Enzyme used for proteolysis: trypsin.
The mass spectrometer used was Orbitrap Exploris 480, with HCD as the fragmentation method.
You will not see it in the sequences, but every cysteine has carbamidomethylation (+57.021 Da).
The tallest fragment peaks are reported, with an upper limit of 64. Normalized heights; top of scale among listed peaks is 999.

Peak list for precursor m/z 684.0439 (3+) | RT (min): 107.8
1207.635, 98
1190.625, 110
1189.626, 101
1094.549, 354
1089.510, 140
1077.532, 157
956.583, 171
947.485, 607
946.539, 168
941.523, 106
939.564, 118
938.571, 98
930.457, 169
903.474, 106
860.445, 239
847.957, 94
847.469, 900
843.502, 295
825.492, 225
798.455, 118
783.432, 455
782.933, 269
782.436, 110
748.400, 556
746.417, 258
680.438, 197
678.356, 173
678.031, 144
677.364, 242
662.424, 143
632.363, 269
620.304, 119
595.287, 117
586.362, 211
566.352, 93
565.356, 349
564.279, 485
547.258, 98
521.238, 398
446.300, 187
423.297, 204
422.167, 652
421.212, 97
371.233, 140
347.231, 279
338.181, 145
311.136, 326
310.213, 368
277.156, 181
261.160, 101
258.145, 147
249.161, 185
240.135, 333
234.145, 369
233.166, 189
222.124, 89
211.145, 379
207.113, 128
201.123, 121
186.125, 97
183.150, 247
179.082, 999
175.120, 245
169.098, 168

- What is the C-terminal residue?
  Lysine (K).

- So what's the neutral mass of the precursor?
  With 1.00728 as the proton mass, (m/z − 1.00728) × 3 = 2049.110 Da.

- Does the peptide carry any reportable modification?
  No, none.

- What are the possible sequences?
  EKPLVLYLFSNNGEVLSK - firm

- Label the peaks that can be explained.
  169.10 [b3-H2O²⁺]; 234.15 [y2]; 240.14 [b2-H2O]; 258.15 [b2]; 310.21 [internal PLV]; 347.23 [y3]; 423.30 [internal PLVL]; 446.30 [y4]; 586.36 [internal PLVLY]; 632.36 [y6]; 662.42 [b6-H2O]; 680.44 [b6]; 782.93 [y14-H2O²⁺]; 783.43 [y14-H2O²⁺ isotope]; 825.49 [b7-H2O]; 843.50 [b7]; 860.45 [y8]; 930.46 [y9-NH3]; 938.57 [b8-H2O]; 939.56 [b8-NH3]; 947.49 [y9]; 956.58 [b8]; 1077.53 [y10-NH3]; 1094.55 [y10]; 1189.63 [y11-H2O]; 1190.63 [y11-NH3]; 1207.64 [y11]

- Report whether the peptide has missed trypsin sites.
  Missed sites: 0.

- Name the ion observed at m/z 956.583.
  m/z 956.583 is due to b8, that is, the first 8 residues (EKPLVLYL), charge 1+.

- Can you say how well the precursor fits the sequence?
  Referenced to the computed m/z of 684.0455, the error is -2.3 ppm.